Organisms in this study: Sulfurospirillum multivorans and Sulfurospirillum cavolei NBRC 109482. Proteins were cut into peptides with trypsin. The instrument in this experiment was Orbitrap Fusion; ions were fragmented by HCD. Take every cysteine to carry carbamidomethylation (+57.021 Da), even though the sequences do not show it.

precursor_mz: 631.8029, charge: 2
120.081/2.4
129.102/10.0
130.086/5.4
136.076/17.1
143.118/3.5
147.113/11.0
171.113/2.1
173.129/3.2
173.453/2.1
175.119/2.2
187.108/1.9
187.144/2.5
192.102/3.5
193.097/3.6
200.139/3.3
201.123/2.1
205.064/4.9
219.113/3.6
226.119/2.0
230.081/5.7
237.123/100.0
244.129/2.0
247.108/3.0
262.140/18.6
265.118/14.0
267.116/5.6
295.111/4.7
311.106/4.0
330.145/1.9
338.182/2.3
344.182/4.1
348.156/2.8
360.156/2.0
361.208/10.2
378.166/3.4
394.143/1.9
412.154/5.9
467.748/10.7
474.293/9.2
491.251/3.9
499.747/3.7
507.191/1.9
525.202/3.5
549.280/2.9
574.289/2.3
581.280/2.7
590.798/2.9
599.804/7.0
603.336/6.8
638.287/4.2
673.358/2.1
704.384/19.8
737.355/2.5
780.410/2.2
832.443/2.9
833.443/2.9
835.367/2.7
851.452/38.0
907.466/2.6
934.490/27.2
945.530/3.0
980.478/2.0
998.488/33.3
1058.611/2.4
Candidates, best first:
1. TYM(ox)FTELVDK: very strong
Elemental formula: C57H87N11O19S | Explained intensity: 83% | Backbone bonds with an ion: 9 of 9 | Source protein: Oxidoreductase, YkgE/YkgF-like (SMUL_1318, A0AA86ALB8) | Location: 573-582 | Residues whose order the peaks leave open: none
Ion assignments: immonium F 120.081, y1-18 129.102, y1-17 130.086, immonium Y 136.076, y1 147.113, a2 237.123, y2-18 244.129, b2-18 247.108, y2 262.140, b2 265.118, int. M(ox)F-28 267.116, int. M(ox)F 295.111, int. YM(ox) 311.106, y3-17 344.182, b3-64 348.156, int. FTE-18 360.156, y3 361.208, int. FTE 378.166, b3-18 394.143, b3 412.154, y8-64^2 467.748, y4 474.293, int. FTEL 491.251, y8^2 499.747, int. M(ox)FTE 525.202, y9-64^2 549.280, y9^2 581.280, precursor-64^2 599.804, y5 603.336, y6 704.384, y7-18 833.443, y7 851.452, y8-64 934.490, y8-18 980.478, y8 998.488